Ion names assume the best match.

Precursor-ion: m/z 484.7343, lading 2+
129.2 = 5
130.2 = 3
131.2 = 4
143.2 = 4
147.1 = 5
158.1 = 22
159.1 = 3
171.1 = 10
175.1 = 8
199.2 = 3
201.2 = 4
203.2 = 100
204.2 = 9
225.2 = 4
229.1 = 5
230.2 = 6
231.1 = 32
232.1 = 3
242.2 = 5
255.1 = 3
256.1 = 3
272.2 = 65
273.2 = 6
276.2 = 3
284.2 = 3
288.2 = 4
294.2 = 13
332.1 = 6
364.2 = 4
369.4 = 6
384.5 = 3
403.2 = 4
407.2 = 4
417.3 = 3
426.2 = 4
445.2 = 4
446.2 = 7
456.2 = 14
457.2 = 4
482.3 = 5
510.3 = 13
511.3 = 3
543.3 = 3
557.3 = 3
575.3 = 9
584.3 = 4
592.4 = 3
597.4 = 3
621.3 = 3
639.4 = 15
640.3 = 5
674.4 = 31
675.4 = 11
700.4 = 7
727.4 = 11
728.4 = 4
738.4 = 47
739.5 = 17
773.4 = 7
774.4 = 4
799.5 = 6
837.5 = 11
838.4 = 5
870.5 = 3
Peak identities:
129.2  y1-H2O
147.1  y1
203.2  a2
231.1  b2
276.2  y2-H2O
294.2  y2
407.2  y3
510.3  y4
511.3  y4+i
621.3  y5-H2O
639.4  y5
640.3  y5+i
675.4  b6
738.4  y6
739.5  y6+i
837.5  y7
838.4  y7+i
Assignment: MVVECIM(ox)K
Conf.: 99%
Calculated mass: 967.4541 Da; Matched intensity: 46%; Bond coverage: 7 of 7; From protein: Myelin P2 protein (Pmp2, P24526); Measured neutral mass: 967.454 Da; Residues whose order the peaks leave open: none

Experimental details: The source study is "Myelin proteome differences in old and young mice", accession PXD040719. Species sampled: Mus musculus. The sample: strain: C57BL/6J; material: sciatic nerve myelin fraction (pooled nerves); extract: myelin isolated by sucrose gradient ultracentrifugation. Proteolysis: trypsin. Mass spectrometer: Orbitrap Fusion Lumos. Fragmentation method: HCD. Fragment tolerance: 0.5 m/z.